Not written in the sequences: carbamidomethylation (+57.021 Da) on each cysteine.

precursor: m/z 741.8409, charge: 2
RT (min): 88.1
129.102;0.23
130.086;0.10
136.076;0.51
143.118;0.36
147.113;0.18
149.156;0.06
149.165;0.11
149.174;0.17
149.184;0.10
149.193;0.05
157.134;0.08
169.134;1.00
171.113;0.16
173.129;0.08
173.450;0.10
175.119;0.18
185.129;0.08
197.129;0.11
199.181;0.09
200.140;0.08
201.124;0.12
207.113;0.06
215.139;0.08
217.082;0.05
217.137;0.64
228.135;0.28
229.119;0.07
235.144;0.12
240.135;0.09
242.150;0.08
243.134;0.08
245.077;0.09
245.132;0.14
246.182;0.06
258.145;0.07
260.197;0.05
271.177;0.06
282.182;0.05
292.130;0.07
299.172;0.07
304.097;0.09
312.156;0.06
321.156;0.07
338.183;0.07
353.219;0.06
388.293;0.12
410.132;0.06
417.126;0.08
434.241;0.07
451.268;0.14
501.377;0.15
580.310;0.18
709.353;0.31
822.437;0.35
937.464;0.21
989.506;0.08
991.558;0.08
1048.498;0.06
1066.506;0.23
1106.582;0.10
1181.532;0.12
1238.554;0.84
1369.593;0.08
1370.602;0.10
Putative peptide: LMGDEDIEELYR (confident)
PTMs: none
Chemical formula: C63H99N15O24S
Intensity explained: 50%
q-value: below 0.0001
Matched peaks:
129.102;0.23 ?
130.086;0.10 ?
136.076;0.51 Imm-Y
143.118;0.36 ?
147.113;0.18 ?
149.156;0.06 ?
149.165;0.11 ?
149.174;0.17 ?
149.184;0.10 ?
149.193;0.05 ?
157.134;0.08 ?
169.134;1.00 ?
171.113;0.16 ?
173.129;0.08 ?
173.450;0.10 ?
175.119;0.18 y1
185.129;0.08 ?
197.129;0.11 ?
199.181;0.09 ?
200.140;0.08 ?
201.124;0.12 internal DI-CO
207.113;0.06 ?
215.139;0.08 internal IE-CO
217.082;0.05 internal DE-CO
217.137;0.64 a2
228.135;0.28 ?
229.119;0.07 internal DI
235.144;0.12 ?
240.135;0.09 ?
242.150;0.08 ?
243.134;0.08 internal IE
245.077;0.09 internal DE
245.132;0.14 b2
246.182;0.06 ?
258.145;0.07 ?
260.197;0.05 ?
271.177;0.06 ?
282.182;0.05 ?
292.130;0.07 ?
299.172;0.07 ?
304.097;0.09 internal MGD
312.156;0.06 ?
321.156;0.07 y2-NH3
338.183;0.07 y2
353.219;0.06 ?
388.293;0.12 ?
410.132;0.06 ?
417.126;0.08 internal GDED
434.241;0.07 y3-NH3
451.268;0.14 y3
501.377;0.15 ?
580.310;0.18 y4
709.353;0.31 y5
822.437;0.35 y6
937.464;0.21 y7
989.506;0.08 ?
991.558;0.08 ?
1048.498;0.06 y8-H2O
1066.506;0.23 y8
1106.582;0.10 ?
1181.532;0.12 y9
1238.554;0.84 y10
1369.593;0.08 y11
1370.602;0.10 y11 iso1

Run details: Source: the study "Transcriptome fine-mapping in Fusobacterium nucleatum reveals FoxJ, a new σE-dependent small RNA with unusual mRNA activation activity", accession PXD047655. Source organism: Fusobacterium nucleatum subsp. nucleatum ATCC 23726. Sample details: strain: ATCC 23726; material: cells; genome: NZ_CP028109.1. Proteins were subjected to digestion with trypsin. Instrument used: Orbitrap Fusion. Fragmentation used: HCD.